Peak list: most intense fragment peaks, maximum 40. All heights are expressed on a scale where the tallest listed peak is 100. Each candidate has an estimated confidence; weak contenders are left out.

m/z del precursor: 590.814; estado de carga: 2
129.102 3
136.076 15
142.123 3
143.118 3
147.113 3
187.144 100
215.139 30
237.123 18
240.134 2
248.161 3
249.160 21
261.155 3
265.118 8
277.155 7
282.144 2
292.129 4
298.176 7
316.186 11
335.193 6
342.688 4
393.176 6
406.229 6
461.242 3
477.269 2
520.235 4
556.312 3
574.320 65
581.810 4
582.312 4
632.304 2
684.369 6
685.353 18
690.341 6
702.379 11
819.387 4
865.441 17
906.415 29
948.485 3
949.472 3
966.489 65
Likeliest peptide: TITYQPAASTK - very high
Modifications: none
Molecular formula: C52H85N13O18
Explained intensity: 83%
Species: Homo sapiens
Neutral mass: 1179.613 Da
Residues whose order the peaks leave open: T1-I2
Matched peaks:
129.102: y1-H2O
136.076: immonium Y
147.113: y1
187.144: a2
215.139: b2
237.123: internal TY-CO
240.134: internal PAA
248.161: y2
265.118: internal TY
292.129: internal YQ
298.176: b3-H2O
316.186: b3
335.193: y3
342.688: y7-H2O++
393.176: internal TYQ
406.229: y4
461.242: b4-H2O
477.269: y5
556.312: y6-H2O
574.320: y6
581.810: prec-H2O++
582.312: prec-H2O++ isotope
684.369: y7-H2O
685.353: y7-NH3
702.379: y7
865.441: y8
948.485: y9-H2O
966.489: y9

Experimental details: Species: Homo sapiens. Proteins were subjected to digestion with trypsin. Precursor fragmentation: HCD.